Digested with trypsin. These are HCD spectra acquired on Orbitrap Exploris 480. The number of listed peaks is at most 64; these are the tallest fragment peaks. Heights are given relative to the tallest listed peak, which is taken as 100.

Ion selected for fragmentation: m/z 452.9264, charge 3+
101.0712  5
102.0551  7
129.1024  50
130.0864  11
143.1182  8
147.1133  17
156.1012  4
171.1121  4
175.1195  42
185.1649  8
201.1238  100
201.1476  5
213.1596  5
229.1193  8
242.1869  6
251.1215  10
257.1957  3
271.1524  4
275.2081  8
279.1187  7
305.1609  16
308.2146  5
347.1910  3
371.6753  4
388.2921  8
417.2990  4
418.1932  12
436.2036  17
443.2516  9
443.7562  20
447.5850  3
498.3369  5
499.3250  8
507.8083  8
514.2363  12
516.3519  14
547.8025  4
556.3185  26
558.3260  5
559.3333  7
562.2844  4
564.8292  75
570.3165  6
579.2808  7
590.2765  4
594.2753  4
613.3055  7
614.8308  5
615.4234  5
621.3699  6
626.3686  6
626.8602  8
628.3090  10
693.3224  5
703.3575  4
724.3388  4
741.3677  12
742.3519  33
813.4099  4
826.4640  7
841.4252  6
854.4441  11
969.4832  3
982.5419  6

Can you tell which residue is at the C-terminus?
Lysine, K.

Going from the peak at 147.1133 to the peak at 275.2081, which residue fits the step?
The spacing of 128.0948 matches lysine (K), whose residue mass is 128.0950.

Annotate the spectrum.
147.1133 y1, 275.2081 y2, 388.2921 y3, 516.3519 y4, 615.4234 y5, 308.2146 y5(2+), 507.8083 y8(2+), 564.8292 y9(2+), 621.3699 y10(2+), 229.1193 b2, 628.3090 b5, 742.3519 b6, 371.6753 b6(2+), 841.4252 b7, 969.4832 b8, 129.1024 y1-H2O, 130.0864 y1-NH3, 257.1957 y2-H2O, 499.3250 y4-NH3, 556.3185 y9-NH3(2+), 724.3388 b6-H2O, 201.1238 a2, 242.1869 internal IK, 271.1524 internal NR, 514.2363 internal NREN, 101.0712 imm. Q, 102.0551 imm. E

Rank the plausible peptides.
DINRENVQIKK, confident, 99%

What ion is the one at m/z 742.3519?
m/z 742.3519 represents b6, namely the first 6 residues (DINREN), charge 1+.

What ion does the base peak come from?
m/z 201.1238: a2, the first 2 residues (DI), charge 1+, minus CO.